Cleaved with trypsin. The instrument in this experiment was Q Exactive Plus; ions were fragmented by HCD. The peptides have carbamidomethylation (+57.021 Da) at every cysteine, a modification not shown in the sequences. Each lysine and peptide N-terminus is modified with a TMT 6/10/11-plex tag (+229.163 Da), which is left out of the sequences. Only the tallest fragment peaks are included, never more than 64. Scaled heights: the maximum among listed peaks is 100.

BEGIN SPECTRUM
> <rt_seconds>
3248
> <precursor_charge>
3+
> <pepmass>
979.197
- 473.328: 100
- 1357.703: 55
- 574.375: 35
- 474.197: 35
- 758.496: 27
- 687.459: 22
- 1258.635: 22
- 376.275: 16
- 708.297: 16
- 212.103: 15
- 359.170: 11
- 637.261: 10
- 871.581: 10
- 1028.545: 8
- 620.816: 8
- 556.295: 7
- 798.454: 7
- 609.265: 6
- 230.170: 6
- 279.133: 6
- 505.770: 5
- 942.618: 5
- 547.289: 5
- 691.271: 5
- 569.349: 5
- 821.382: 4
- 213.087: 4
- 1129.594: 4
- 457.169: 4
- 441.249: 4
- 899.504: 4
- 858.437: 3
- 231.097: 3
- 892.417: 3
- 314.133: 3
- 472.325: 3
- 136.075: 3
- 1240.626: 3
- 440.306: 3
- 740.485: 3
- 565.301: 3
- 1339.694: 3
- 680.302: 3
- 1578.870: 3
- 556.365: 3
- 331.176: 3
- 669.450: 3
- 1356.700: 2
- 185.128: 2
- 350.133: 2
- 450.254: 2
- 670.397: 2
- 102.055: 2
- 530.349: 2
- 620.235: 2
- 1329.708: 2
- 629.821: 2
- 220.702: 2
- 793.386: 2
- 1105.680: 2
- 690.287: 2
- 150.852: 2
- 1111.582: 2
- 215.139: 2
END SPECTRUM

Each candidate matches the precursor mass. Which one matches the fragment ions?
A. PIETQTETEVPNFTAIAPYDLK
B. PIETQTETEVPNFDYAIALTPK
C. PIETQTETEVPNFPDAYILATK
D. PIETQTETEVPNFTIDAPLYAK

Option: B; peptide: PIETQTETEVPNFDYAIALTPK. b and y ions matched in the spectrum: 11 for A, 18 for B, 11 for C and 11 for D.

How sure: 99%
Labelled peaks:
473.328 y2+
1357.703 b10+
574.375 y3+
474.197 internal PNFD
758.496 y5+
687.459 y4+
1258.635 b9+
376.275 y1+
708.297 internal PNFDYA
212.103 internal PN
359.170 internal PNF
637.261 internal PNFDY
871.581 y6+
1028.545 b7+
798.454 b5+
230.170 cleaved tag
942.618 y7+
569.349 b3+
213.087 internal ET-H2O
1129.594 b8+
899.504 b6+
231.097 internal ET
136.075 immonium Y
1240.626 b9-H2O+
440.306 b2+
740.485 y5-H2O+
1339.694 b10-H2O+
1578.870 y12+
556.365 y3-H2O+
669.450 y4-H2O+
185.128 internal AI
350.133 internal DYA
670.397 b4+
102.055 immonium E
1329.708 a10+
1105.680 y8+
1111.582 b8-H2O+
215.139 internal LT